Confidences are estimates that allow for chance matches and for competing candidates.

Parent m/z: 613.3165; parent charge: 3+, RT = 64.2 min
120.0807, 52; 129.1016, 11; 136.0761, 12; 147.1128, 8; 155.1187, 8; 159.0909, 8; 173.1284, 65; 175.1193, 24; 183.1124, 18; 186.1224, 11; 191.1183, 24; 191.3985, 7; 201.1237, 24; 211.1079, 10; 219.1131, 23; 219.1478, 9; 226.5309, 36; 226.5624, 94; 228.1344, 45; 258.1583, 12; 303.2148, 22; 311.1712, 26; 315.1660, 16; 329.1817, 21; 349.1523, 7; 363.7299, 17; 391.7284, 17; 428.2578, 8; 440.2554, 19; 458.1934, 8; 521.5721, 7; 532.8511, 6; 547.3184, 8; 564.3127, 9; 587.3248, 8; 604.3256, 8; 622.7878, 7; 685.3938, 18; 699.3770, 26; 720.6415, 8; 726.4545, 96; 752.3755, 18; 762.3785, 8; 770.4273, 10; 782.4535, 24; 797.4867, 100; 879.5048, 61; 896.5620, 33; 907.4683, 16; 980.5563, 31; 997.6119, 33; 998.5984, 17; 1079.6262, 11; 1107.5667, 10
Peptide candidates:
1) AFVQWVAEHAPSGSPVR: 90%
Mods: none
Molecular formula: C84H124N24O23
Calculated monoisotopic mass: 1836.9271 Da
Share of listed intensity explained: 20%
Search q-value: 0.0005
Source protein: glutamine--tRNA ligase (FOMPIDRAFT_1115624, S8FQS4)
Protein positions: 678-694
Observed mass: 1836.928 Da
Assigned peaks:
imm. F: 120.0807
imm. W: 159.0909
y1: 175.1193
y3++: 186.1224
a2: 191.1183
b2: 219.1131
y4-H2O: 440.2554
y7: 699.3770
y14-NH3++: 752.3755
y8: 770.4273
y9: 907.4683
y11: 1107.5667
Likely interfering peptide: LNTVAPLEVIR, 2+, precursor 612.87. Ions: b2 228.1344, b3 329.1817, y6 726.4545, y7 797.4867, y8 896.5620, y9 997.6119

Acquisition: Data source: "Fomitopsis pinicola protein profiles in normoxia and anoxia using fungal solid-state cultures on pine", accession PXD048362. Organism(s): Fomitopsis pinicola. Digestion of the proteins employed trypsin. Note that the instrument was Orbitrap Exploris 480.